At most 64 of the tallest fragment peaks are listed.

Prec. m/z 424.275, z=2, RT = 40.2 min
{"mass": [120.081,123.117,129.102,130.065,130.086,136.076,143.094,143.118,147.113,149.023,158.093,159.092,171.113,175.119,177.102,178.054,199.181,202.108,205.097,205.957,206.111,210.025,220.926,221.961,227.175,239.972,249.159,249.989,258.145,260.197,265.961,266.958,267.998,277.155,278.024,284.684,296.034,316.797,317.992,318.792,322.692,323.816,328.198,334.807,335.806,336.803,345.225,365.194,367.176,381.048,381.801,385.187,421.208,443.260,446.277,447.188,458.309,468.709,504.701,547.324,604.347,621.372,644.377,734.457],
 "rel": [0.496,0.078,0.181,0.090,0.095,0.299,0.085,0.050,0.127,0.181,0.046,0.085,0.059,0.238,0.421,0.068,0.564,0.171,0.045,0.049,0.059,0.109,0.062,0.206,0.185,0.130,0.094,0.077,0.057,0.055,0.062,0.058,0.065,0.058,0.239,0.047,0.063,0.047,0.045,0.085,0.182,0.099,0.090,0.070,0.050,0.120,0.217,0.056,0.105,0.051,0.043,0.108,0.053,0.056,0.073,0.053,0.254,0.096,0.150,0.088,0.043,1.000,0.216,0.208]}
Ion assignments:
y1 +R	175.119
y3 +GI	345.225
y4 +L	458.309
y5 +Y	621.372
y6 +L	734.457
b2 +LL	227.175
y1-NH3	158.093
y3-NH3	328.198
y5-NH3	604.347
a2	199.181
Y immonium	136.076
Peptide call: LLYLGIR
Estimated confidence: 0.99
Calculated mass: 846.5327 Da; Backbone bonds with an ion: 5 of 6; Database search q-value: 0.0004; Taxon: Homo sapiens

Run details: The sample derives from Homo sapiens. Conditions of this sample: material: oocyte (single cell); time: germinal vesicle stage; treatment: none (immature). Protein cleavage by trypsin. For these measurements the instrument was Q Exactive HF and fragmentation was done by HCD.